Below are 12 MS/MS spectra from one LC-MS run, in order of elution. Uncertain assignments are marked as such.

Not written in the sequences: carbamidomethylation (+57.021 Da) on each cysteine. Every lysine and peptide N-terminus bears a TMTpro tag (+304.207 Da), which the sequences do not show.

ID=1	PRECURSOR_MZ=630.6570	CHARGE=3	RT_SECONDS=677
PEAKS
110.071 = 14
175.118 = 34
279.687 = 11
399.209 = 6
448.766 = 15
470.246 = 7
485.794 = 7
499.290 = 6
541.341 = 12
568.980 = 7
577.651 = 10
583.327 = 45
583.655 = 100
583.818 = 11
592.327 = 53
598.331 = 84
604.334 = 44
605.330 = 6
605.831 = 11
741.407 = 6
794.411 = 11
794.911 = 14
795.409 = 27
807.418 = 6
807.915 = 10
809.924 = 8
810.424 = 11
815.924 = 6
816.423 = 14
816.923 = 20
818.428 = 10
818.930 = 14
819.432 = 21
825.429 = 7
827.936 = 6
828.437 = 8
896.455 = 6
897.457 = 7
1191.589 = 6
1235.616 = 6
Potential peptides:
* PRPATS[+79.9663]TPDLASHR, likely, 80%
* PRPAT[+79.9663]STPDLASHR, unlikely, 15%
Species: Homo sapiens
Peak assignments, taking the likeliest candidate:
m/z 175.118: y1
m/z 399.209: y3
m/z 470.246: y4
m/z 583.327: y5
m/z 795.409: y7
m/z 896.455: y8
m/z 279.687: b2(2+)
m/z 541.341: b2-NH3
m/z 448.766: b6-H3PO4(2+)
m/z 499.290: b7-H3PO4(2+)
m/z 605.330: b9-H3PO4(2+)
m/z 110.071: imm(H)

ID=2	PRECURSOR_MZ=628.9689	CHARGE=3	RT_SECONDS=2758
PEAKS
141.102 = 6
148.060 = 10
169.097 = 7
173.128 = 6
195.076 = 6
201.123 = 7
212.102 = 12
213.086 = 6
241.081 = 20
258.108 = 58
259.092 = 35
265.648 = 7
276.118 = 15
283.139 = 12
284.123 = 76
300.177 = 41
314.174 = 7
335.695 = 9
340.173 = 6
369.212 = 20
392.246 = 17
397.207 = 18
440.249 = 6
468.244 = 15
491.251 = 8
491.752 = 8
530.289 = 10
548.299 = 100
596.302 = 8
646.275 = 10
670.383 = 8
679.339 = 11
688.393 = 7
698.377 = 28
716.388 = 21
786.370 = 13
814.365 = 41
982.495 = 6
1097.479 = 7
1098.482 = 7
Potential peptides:
* SSS[+79.9663]PAPADIAQTVQE, likely, 75%
* SS[+79.9663]SPAPADIAQTVQE, unlikely, 15%
Species: Homo sapiens
Peak assignments, taking the likeliest candidate:
m/z 148.060: y1
m/z 276.118: y2
m/z 392.246: b1
m/z 646.275: b3
m/z 814.365: b5
m/z 1097.479: b8
m/z 258.108: y2-H2O
m/z 259.092: y2-NH3
m/z 548.299: b3-H3PO4
m/z 716.388: b5-H3PO4
m/z 786.370: a5
m/z 596.302: prec-H3PO4(3+)
m/z 141.102: int(PA-CO)
m/z 169.097: int(PA)
m/z 173.128: int(TV-CO)
m/z 201.123: int(TV)
m/z 284.123: int(PAD)
m/z 397.207: int(PADI)
m/z 468.244: int(PADIA)
m/z 1098.482: b8 M+1

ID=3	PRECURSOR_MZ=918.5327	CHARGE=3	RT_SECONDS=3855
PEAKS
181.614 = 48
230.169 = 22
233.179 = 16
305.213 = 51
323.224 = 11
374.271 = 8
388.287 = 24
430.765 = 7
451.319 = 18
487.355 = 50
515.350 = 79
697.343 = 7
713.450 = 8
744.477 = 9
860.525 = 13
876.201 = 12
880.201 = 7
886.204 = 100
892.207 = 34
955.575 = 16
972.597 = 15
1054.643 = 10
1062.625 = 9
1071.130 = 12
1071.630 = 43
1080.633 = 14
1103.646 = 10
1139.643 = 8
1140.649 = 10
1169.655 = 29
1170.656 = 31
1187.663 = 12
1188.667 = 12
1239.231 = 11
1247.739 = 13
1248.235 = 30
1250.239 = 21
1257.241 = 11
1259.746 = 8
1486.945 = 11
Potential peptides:
* PLPTLEVKPPDRPSS[+79.9663]K, possible, 55%
* PLPTLEVKPPDRPS[+79.9663]SK, unlikely, 30%
Species: Homo sapiens
Peak assignments, taking the likeliest candidate:
m/z 451.319: y1
m/z 515.350: b2
m/z 713.450: b4
m/z 955.575: b6
m/z 1054.643: b7
m/z 1486.945: b8
m/z 860.525: y5-H3PO4
m/z 430.765: y5-H3PO4(2+)
m/z 1169.655: y8-H3PO4
m/z 1071.130: y14-H3PO4(2+)
m/z 374.271: a1
m/z 487.355: a2
m/z 972.597: int(PTLEVK)
m/z 305.213: intact tag
m/z 1170.656: y8-H3PO4 M+1

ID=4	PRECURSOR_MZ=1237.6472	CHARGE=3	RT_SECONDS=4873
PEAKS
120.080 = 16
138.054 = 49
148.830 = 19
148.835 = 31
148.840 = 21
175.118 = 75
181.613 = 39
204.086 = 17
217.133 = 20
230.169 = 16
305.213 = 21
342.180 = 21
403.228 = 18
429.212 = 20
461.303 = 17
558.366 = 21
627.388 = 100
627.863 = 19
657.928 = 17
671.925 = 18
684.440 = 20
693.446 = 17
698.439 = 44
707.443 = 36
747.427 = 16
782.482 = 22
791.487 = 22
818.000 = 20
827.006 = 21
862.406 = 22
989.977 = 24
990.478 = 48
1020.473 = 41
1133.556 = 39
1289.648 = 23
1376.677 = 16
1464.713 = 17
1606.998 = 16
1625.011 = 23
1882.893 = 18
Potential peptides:
* PRS[+79.9663]PKPAAPAAPPFSSSSGVLGTGLCELDR, likely, 70%
* PRSPKPAAPAAPPFSSS[+79.9663]SGVLGTGLCELDR, unlikely, 10%
* PRSPKPAAPAAPPFS[+79.9663]SSSGVLGTGLCELDR, unlikely, 5%
* PRSPKPAAPAAPPFSS[+79.9663]SSGVLGTGLCELDR, unlikely, 5%
Species: Homo sapiens
Peak assignments, taking the likeliest candidate:
m/z 175.118: y1
m/z 403.228: y3
m/z 862.406: y7
m/z 1020.473: y9
m/z 1133.556: y10
m/z 1289.648: y12
m/z 1376.677: y13
m/z 989.977: y19(2+)
m/z 558.366: b2
m/z 627.863: b5(2+)
m/z 747.427: b8(2+)
m/z 627.388: b3-H3PO4
m/z 698.439: b8-H3PO4(2+)
m/z 782.482: b10-H3PO4(2+)
m/z 818.000: b11-H3PO4(2+)
m/z 342.180: int(PPF)
m/z 429.212: int(PPFS)
m/z 120.080: imm(F)
m/z 305.213: intact tag
m/z 990.478: y19(2+) M+1

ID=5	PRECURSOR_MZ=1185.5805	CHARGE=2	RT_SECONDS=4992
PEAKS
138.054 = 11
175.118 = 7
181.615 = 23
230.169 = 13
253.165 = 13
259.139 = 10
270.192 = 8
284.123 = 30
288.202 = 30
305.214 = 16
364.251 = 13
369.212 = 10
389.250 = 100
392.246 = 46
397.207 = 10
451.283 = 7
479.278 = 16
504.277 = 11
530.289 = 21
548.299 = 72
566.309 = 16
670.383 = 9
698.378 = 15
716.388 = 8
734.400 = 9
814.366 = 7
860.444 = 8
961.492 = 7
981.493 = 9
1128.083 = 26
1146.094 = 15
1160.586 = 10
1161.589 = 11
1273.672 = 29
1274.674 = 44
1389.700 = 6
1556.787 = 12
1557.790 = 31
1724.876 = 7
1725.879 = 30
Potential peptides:
* SSS[+79.9663]PAPADIAQTVQEDLRT, confident, 99%
Modifications: phosphorylation on S3
Molecular formula: C90[13C]7H162N25[15N]2O39P
Mass error: +1.2 ppm
Explained intensity: 62%
Species: Homo sapiens
Peak assignments:
m/z 389.250: y3
m/z 504.277: y4
m/z 860.444: y7
m/z 961.492: y8
m/z 1160.586: y10
m/z 1273.672: y11
m/z 1556.787: y14
m/z 1724.876: y16
m/z 392.246: b1
m/z 479.278: b2
m/z 814.366: b5
m/z 259.139: y2-NH3
m/z 548.299: b3-H3PO4
m/z 716.388: b5-H3PO4
m/z 364.251: a1
m/z 451.283: a2
m/z 270.192: int(LR)
m/z 284.123: int(PAD)
m/z 397.207: int(PADI)
m/z 305.214: intact tag
m/z 1161.589: y10 M+1
m/z 1274.674: y11 M+1

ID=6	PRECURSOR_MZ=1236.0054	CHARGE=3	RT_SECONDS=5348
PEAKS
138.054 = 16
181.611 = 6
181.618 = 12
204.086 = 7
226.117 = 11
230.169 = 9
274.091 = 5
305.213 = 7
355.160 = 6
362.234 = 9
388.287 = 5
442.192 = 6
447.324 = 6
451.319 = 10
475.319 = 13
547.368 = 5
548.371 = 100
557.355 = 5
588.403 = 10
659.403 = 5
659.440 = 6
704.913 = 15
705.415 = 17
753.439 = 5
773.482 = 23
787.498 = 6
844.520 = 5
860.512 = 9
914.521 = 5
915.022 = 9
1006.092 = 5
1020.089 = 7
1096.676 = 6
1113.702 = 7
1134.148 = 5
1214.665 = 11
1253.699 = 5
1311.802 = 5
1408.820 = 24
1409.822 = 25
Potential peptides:
* GLLAQGLRPES[+79.9663]PPPAGPLLNGAPAGESPQPK selected as M+1, confident, 99%
Modifications: phosphorylation on S11
Molecular formula: C150[13C]14H269N40[15N]4O50P
Explained intensity: 80%
Species: Homo sapiens
Peak assignments:
m/z 451.319: y1
m/z 548.371: y2
m/z 773.482: y4
m/z 860.512: y5
m/z 1214.665: y9
m/z 362.234: b1
m/z 475.319: b2
m/z 588.403: b3
m/z 659.440: b4
m/z 787.498: b5
m/z 844.520: b6
m/z 1113.702: b8
m/z 557.355: b8(2+)
m/z 659.403: y3-NH3
m/z 1096.676: b8-NH3
m/z 1408.820: b11-H3PO4
m/z 704.913: b11-H3PO4(2+)
m/z 753.439: b12-H3PO4(2+)
m/z 914.521: b16-H3PO4(2+)
m/z 447.324: a2
m/z 226.117: int(PQ)
m/z 355.160: int(PAGE)
m/z 442.192: int(ESPQ)
m/z 305.213: intact tag
m/z 705.415: b11-H3PO4(2+) M+1
m/z 915.022: b16-H3PO4(2+) M+1
m/z 1409.822: b11-H3PO4 M+1

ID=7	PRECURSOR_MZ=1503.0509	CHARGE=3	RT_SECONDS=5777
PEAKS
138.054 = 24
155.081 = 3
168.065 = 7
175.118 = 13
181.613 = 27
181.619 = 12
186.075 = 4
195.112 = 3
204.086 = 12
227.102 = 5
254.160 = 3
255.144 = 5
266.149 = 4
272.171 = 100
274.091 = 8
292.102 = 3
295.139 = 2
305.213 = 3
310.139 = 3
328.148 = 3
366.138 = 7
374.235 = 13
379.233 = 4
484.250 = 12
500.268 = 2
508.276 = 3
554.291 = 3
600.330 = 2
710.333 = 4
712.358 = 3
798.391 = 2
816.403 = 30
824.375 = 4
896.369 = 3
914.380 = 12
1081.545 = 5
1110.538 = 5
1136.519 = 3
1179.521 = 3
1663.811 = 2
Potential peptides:
* S[+79.9663]PETDPPAPPALESDNPSQPETSLPGISAQPVSDLDPDPR selected as M+2, possible, 60%
Peak assignments:
m/z 175.118: y1
m/z 272.171: y2
m/z 484.250: y4
m/z 712.358: y6
m/z 1110.538: y10
m/z 1663.811: y16
m/z 914.380: b5
m/z 1179.521: b8
m/z 254.160: y2-H2O
m/z 255.144: y2-NH3
m/z 600.330: b3-H3PO4
m/z 816.403: b5-H3PO4
m/z 896.369: b5-H2O
m/z 1081.545: b8-H3PO4
m/z 155.081: int(PG)
m/z 195.112: int(PP)
m/z 227.102: int(PE)
m/z 266.149: int(PPA)
m/z 310.139: int(DPP)
m/z 328.148: int(PET)
m/z 379.233: int(PPAL)
m/z 508.276: int(PPALE)
m/z 554.291: int(PGISAQ)
m/z 305.213: intact tag

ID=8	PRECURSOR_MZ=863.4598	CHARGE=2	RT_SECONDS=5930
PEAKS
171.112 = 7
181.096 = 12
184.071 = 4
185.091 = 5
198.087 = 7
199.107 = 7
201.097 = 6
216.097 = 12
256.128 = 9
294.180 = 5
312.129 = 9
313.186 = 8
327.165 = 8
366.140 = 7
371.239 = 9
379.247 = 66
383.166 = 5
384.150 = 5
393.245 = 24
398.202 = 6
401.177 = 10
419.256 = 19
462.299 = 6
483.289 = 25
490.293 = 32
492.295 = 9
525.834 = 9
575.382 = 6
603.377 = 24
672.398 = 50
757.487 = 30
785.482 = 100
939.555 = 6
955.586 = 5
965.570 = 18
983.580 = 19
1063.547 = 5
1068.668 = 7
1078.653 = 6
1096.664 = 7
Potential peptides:
* NAIS[+79.9663]LPTIGGSQAL, probable, 85%
Modifications: phosphorylation on S4
Molecular formula: C66[13C]7H126N17[15N]2O26P
Mass error: +0.9 ppm
Explained intensity: 52%
Species: Homo sapiens
Peak assignments:
m/z 419.256: b1
m/z 490.293: b2
m/z 603.377: b3
m/z 313.186: y3-H2O
m/z 672.398: b4-H3PO4
m/z 785.482: b5-H3PO4
m/z 983.580: b7-H3PO4
m/z 1063.547: b7-H2O
m/z 1096.664: b8-H3PO4
m/z 462.299: a2
m/z 575.382: a3
m/z 171.112: int(IG)
m/z 181.096: int(PT-H2O)
m/z 198.087: int(SQ-H2O)
m/z 199.107: int(PT)
m/z 216.097: int(SQ)

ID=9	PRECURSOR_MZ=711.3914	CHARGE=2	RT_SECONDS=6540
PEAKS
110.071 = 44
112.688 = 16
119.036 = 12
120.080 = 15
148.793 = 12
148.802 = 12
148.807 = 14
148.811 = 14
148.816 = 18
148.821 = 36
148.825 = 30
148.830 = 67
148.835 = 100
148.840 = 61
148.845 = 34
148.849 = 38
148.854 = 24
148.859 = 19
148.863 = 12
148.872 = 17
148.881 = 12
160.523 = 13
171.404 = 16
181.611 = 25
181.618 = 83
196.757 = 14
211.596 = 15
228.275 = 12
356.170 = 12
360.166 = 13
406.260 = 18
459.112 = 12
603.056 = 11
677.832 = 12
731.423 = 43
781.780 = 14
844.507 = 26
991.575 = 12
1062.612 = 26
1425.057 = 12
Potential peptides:
* TPLDLFAHFG, confident, 99%
Modifications: only the fixed ones
Molecular formula: C62[13C]7H101N13[15N]2O17
Mass error: +0.5 ppm
Explained intensity: 20%
Species: Homo sapiens
Peak assignments:
m/z 360.166: y3
m/z 406.260: b1
m/z 731.423: b4
m/z 844.507: b5
m/z 991.575: b6
m/z 1062.612: b7
m/z 110.071: imm(H)
m/z 120.080: imm(F)

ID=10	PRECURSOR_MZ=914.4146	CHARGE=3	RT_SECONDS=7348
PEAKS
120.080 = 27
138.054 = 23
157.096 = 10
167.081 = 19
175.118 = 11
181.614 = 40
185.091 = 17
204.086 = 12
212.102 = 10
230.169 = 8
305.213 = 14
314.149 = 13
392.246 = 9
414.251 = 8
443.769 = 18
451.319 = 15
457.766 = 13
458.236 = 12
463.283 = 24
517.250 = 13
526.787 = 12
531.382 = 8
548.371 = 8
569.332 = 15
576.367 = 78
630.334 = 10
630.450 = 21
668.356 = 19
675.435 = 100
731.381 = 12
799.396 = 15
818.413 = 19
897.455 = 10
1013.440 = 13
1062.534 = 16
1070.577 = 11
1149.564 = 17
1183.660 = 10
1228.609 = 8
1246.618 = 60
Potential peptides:
* SALVTS[+79.9663]S[+79.9663]SSLPSFPSTLSWS[+79.9663]R, unlikely, 20%
* SALVTS[+79.9663]S[+79.9663]SSLPSFPSTLS[+79.9663]WSR, unlikely, 15%
* SALVTS[+79.9663]SSS[+79.9663]LPSFPSTLS[+79.9663]WSR, unlikely, 15%
* SALVT[+79.9663]S[+79.9663]SSSLPSFPSTLS[+79.9663]WSR, unlikely, 15%
Peak assignments, taking the likeliest candidate:
m/z 175.118: y1
m/z 1013.440: y8
m/z 392.246: b1
m/z 463.283: b2
m/z 576.367: b3
m/z 675.435: b4
m/z 517.250: y4-H3PO4
m/z 630.334: y5-H3PO4
m/z 731.381: y6-H3PO4
m/z 818.413: y7-H3PO4
m/z 458.236: y8-H3PO4(2+)
m/z 1062.534: y9-H3PO4
m/z 1149.564: y10-H3PO4
m/z 1246.618: y11-H3PO4
m/z 548.371: a3
m/z 157.096: int(PS-CO)
m/z 167.081: int(PS-H2O)
m/z 185.091: int(PS)
m/z 120.080: imm(F)
m/z 305.213: intact tag

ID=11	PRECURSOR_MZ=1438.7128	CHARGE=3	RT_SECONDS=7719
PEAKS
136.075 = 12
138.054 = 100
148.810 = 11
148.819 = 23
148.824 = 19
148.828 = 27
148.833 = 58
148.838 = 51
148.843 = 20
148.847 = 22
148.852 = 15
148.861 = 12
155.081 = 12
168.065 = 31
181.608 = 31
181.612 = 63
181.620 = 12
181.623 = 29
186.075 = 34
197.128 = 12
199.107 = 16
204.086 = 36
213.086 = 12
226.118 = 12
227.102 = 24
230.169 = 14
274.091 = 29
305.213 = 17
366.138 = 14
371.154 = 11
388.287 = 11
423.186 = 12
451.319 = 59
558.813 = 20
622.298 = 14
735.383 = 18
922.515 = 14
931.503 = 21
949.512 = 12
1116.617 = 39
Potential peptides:
* DDSIITVLTGN[+0.9840]GDYYSSGNDLTNFTDIPPGGVEEK selected as M+1, possible, 40%
* DDSIITVLTGNGDYYSSGNDLTN[+0.9840]FTDIPPGGVEEK selected as M+1, unlikely, 10%
* DDSIITVLTGNGDYYSSGN[+0.9840]DLTNFTDIPPGGVEEK selected as M+1, unlikely, 10%
Peak assignments, taking the likeliest candidate:
m/z 451.319: y1
m/z 922.515: y6
m/z 1116.617: y8
m/z 558.813: y8(2+)
m/z 622.298: b3
m/z 735.383: b4
m/z 949.512: b6
m/z 931.503: b6-H2O
m/z 136.075: imm(Y)
m/z 305.213: intact tag

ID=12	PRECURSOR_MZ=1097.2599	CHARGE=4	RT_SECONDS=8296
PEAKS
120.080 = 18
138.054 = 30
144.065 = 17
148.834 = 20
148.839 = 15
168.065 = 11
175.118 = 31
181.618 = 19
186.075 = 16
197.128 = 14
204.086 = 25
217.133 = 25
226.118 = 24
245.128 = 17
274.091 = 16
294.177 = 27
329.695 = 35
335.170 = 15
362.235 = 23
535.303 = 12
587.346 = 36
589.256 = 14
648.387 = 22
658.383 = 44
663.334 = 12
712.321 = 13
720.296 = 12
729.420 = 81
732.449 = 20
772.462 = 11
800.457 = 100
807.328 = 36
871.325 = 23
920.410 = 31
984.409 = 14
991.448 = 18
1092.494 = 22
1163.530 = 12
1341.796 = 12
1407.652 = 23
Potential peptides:
* GPQAAAPPAS[+79.9663]PEPFAHIQAVFAGSDDPFATALSMSEM[+15.9949]DR selected as M+1, unlikely, 25%
* GPQAAAPPAS[+79.9663]PEPFAHIQAVFAGSDDPFATALSM[+15.9949]SEMDR selected as M+1, unlikely, 20%
Peak assignments, taking the likeliest candidate:
m/z 175.118: y1
m/z 871.325: y7
m/z 984.409: y8
m/z 362.235: b1
m/z 587.346: b3
m/z 658.383: b4
m/z 729.420: b5
m/z 800.457: b6
m/z 589.256: y5-CH4SO
m/z 720.296: y6-CH4SO
m/z 807.328: y7-CH4SO
m/z 920.410: y8-CH4SO
m/z 991.448: y9-CH4SO
m/z 1092.494: y10-CH4SO
m/z 1163.530: y11-CH4SO
m/z 1407.652: y13-CH4SO
m/z 772.462: a6
m/z 217.133: int(PF-CO)
m/z 226.118: int(PQ)
m/z 245.128: int(PF)
m/z 120.080: imm(F)

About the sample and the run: organism=Homo sapiens. Sample conditions: strain: RPE1; material: cells; tmt mix: wild type and Cdh1 mutant, barasertib and untreated. Proteins were cut into peptides with trypsin. MS/MS on Orbitrap Eclipse, fragmentation by HCD.